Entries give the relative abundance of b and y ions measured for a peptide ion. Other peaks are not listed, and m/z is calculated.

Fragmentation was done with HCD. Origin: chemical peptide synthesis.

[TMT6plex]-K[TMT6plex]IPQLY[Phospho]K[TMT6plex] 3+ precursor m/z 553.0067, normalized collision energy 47
957.501 [22] [y5]
925.624 [3] [b4]
732.389 [23] [y3]
700.512 [14] [b2]
619.305 [30] [y2]
587.428 [54] [b1]
519.857 [10] [b5 2+]
463.315 [36] [b4 2+]
399.286 [4] [b3 2+]
376.276 [52] [y1]
350.760 [35] [b2 2+]
294.218 [100] [b1 2+]

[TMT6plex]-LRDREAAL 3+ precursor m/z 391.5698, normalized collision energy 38
674.347 [8] [y6]
614.382 [16] [b3]
559.320 [16] [y5]
521.304 [8] [b7 2+]
485.785 [24] [b6 2+]
450.267 [14] [b5 2+]
415.728 [8] [y7 2+]
385.745 [18] [b4 2+]
343.254 [14] [b1]
307.695 [36] [b3 2+]
250.181 [20] [b2 2+]
203.139 [18] [y2]
132.102 [100] [y1]

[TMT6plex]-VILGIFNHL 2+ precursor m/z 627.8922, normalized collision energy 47
986.624 [2] [b7]
872.581 [4] [b6]
725.512 [25] [b5]
612.428 [100] [b4]
555.407 [32] [b3]
442.323 [56] [b2]
383.204 [2] [y3]
329.239 [73] [b1]
269.161 [21] [y2]

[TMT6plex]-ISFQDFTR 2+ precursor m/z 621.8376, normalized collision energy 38
1068.556 [6] [b7]
967.509 [8] [b6]
900.421 [27] [y7]
820.440 [67] [b5]
813.389 [5] [y6]
705.413 [13] [b4]
666.321 [5] [y5]
577.355 [17] [b3]
538.262 [6] [y4]
430.286 [27] [b2]
423.235 [100] [y3]
343.254 [35] [b1]
276.167 [10] [y2]
175.119 [60] [y1]

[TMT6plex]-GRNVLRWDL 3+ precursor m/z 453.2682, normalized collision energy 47
915.505 [6] [y7]
801.462 [6] [y6]
769.488 [15] [b5]
702.393 [19] [y5]
656.404 [8] [b4]
589.309 [58] [y4]
557.336 [8] [b3]
443.293 [16] [b2]
433.208 [4] [y3]
385.248 [49] [b5 2+]
328.706 [56] [b4 2+]
287.192 [58] [b1]
279.172 [100] [b3 2+]
247.129 [9] [y2]
222.150 [81] [b2 2+]
132.102 [45] [y1]

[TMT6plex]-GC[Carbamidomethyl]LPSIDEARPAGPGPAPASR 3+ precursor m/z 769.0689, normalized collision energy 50
1172.582 [5] [b9]
1101.545 [4] [b8]
977.516 [29] [y11]
972.502 [16] [b7]
880.464 [11] [y10]
809.426 [12] [y9]
777.401 [3] [b13 2+]
752.405 [14] [y8]
744.391 [22] [b5]
657.359 [4] [b4]
655.352 [12] [y7]
598.331 [11] [y6]
560.306 [58] [b3]
501.278 [5] [y5]
447.222 [100] [b2]
430.241 [24] [y4]
287.192 [33] [b1]
262.151 [7] [y2]
175.119 [55] [y1]

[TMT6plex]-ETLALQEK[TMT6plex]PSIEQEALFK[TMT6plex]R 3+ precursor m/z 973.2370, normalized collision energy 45
1546.879 [27] [y11]
1449.826 [5] [y10]
1362.794 [4] [y9]
1249.710 [11] [y8]
1120.668 [14] [y7]
1028.072 [3] [b14 2+]
1014.567 [18] [b7]
992.609 [6] [y6]
963.551 [3] [b13 2+]
952.572 [2] [y12 2+]
885.524 [25] [b6]
863.566 [21] [y5]
792.529 [6] [y4]
778.458 [4] [b10 2+]
773.943 [4] [y11 2+]
757.466 [37] [b5]
686.416 [10] [b8 2+]
679.445 [7] [y3]
644.382 [100] [b4]
625.359 [1] [y8 2+]
573.345 [76] [b3]
532.377 [6] [y2]
460.260 [86] [b2]
359.213 [64] [b1]
175.119 [36] [y1]

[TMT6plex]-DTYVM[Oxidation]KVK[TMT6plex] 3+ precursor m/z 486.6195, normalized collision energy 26
855.412 [26] [b5]
750.474 [7] [y4]
708.377 [52] [b4]
609.308 [36] [b3]
603.439 [33] [y3]
557.331 [5] [y7 2+]
541.791 [27] [b7 2+]
492.257 [6] [b6 2+]
475.344 [100] [y2]
446.245 [5] [b2]
425.275 [9] [y5 2+]
376.276 [81] [y1]
375.741 [25] [y4 2+]
345.197 [7] [b1]
302.223 [16] [y3 2+]
238.176 [3] [y2 2+]

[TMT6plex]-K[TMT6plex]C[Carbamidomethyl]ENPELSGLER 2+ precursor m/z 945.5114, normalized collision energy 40
1329.724 [4] [b7]
1303.595 [9] [y11]
1216.640 [12] [b6]
1143.564 [6] [y10]
1087.597 [4] [b5]
1014.521 [24] [y9]
990.544 [35] [b4]
900.479 [35] [y8]
876.501 [21] [b3]
747.459 [8] [b2]
737.392 [6] [b9 2+]
708.881 [3] [b8 2+]
674.383 [38] [y6]
665.365 [12] [b7 2+]
608.823 [37] [b6 2+]
587.428 [39] [b1]
561.299 [16] [y5]
474.267 [17] [y4]
417.246 [6] [y3]
304.162 [9] [y2]
175.119 [100] [y1]

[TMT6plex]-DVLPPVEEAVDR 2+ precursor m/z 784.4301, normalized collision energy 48
1011.511 [3] [y9]
914.458 [2] [y8]
718.337 [2] [y6]
654.402 [2] [b4]
589.294 [4] [y5]
557.350 [27] [b3]
460.251 [10] [y4]
444.266 [32] [b2]
389.214 [2] [y3]
345.197 [100] [b1]
290.146 [4] [y2]
175.119 [35] [y1]

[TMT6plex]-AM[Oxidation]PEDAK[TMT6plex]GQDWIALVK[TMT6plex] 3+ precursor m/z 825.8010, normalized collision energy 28
1088.098 [3] [y15 2+]
1073.656 [2] [y7]
1050.564 [5] [b15 2+]
1014.580 [17] [y14 2+]
1001.029 [6] [b14 2+]
958.629 [35] [y6]
944.487 [11] [b13 2+]
908.969 [15] [b12 2+]
901.532 [4] [y12 2+]
860.402 [1] [b6]
852.427 [16] [b11 2+]
844.019 [66] [y11 2+]
808.500 [3] [y10 2+]
789.365 [26] [b5]
772.549 [10] [y5]
759.387 [100] [b10 2+]
701.874 [8] [b9 2+]
674.338 [2] [b4]
659.465 [31] [y4]
637.844 [1] [b8 2+]
609.334 [9] [b7 2+]
588.428 [14] [y3]
475.344 [18] [y2]
448.243 [14] [b2]
376.276 [36] [y1]
301.207 [12] [b1]

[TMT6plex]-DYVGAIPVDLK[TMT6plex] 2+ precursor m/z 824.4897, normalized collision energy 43
1041.651 [1] [y8]
913.592 [1] [y6]
848.472 [8] [b6]
800.508 [20] [y5]
735.387 [42] [b5]
703.455 [2] [y4]
664.350 [51] [b4]
607.329 [20] [b3]
604.387 [11] [y3]
508.260 [47] [b2]
489.360 [48] [y2]
376.276 [33] [y1]
345.197 [100] [b1]

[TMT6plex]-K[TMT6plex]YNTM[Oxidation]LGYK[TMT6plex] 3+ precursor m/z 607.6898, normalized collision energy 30
1445.786 [4] [b8]
1234.634 [2] [y8]
1071.571 [3] [y7]
965.582 [6] [b4]
957.528 [6] [y6]
864.534 [11] [b3]
856.480 [9] [y5]
750.491 [3] [b2]
723.397 [12] [b8 2+]
709.445 [49] [y4]
641.865 [21] [b7 2+]
613.354 [38] [b6 2+]
596.361 [100] [y3]
587.428 [7] [b1]
556.812 [66] [b5 2+]
539.339 [26] [y2]
483.295 [49] [b4 2+]
479.267 [1] [y6 2+]
432.771 [34] [b3 2+]
428.744 [2] [y5 2+]
376.276 [27] [y1]
375.749 [13] [b2 2+]
294.218 [12] [b1 2+]